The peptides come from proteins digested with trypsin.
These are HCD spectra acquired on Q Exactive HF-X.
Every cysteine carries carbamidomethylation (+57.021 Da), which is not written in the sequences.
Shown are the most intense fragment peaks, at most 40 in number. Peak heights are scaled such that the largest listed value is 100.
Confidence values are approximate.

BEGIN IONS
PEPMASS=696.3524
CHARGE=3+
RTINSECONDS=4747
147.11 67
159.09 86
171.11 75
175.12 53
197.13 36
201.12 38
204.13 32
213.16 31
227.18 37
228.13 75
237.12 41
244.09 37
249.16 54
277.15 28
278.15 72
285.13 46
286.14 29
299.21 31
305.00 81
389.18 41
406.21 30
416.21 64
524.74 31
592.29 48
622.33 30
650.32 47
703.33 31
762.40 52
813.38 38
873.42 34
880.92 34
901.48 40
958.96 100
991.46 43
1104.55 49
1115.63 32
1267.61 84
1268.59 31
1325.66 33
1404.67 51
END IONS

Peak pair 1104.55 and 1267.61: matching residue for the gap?
Peak-to-peak difference 163.06; matches tyrosine (Y), residue mass 163.06.

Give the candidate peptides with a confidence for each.
GIGVENIHYLNDGLWQMK 99%

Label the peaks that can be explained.
958.96 [y16²⁺] | 159.09 [imm. W] | 1267.61 [y10] | 228.13 [b3] | 171.11 [b2] | 278.15 [y2] | 147.11 [y1] | 249.16 [internal-YL-CO] | 762.40 [y6] | 1404.67 [y11] | 1104.55 [y9] | 592.29 [y4] | 991.46 [y8] | 389.18 [y3-NH3] | 244.09 [internal-EN] | 880.92 [y14²⁺] | 1325.66 [b12] | 406.21 [y3] | 286.14 [internal-GVE] | 277.15 [internal-YL]

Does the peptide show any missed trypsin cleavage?
Count: 0.